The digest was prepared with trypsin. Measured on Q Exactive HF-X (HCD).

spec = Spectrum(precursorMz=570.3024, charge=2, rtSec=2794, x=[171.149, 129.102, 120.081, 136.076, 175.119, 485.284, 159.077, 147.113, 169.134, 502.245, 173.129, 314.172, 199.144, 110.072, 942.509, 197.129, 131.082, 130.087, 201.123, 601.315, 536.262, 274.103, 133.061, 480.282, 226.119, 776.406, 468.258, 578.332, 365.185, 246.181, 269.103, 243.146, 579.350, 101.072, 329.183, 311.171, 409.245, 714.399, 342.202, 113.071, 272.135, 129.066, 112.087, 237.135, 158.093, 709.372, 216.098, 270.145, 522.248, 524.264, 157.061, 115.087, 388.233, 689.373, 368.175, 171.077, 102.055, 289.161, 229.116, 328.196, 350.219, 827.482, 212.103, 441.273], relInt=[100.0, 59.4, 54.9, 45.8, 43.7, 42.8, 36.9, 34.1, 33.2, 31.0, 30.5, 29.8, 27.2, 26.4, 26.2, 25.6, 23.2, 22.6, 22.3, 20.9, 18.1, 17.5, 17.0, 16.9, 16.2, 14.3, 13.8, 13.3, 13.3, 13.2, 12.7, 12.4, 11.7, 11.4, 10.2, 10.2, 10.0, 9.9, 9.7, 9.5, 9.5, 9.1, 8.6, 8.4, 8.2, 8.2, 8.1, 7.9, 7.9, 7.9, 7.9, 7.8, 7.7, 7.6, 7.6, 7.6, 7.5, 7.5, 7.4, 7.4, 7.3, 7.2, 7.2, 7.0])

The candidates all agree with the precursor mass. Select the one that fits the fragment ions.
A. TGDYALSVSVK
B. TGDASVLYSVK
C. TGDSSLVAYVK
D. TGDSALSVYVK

Answer: C

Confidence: near certain, 99%
Peak assignments: y1-H2O at 129.102; y1-NH3 at 130.087; a2 at 131.082; immonium Y at 136.076; y1 at 147.113; b2 at 159.077; y2 at 246.181; b3 at 274.103; y3 at 409.245; y4 at 480.282; y5 at 579.350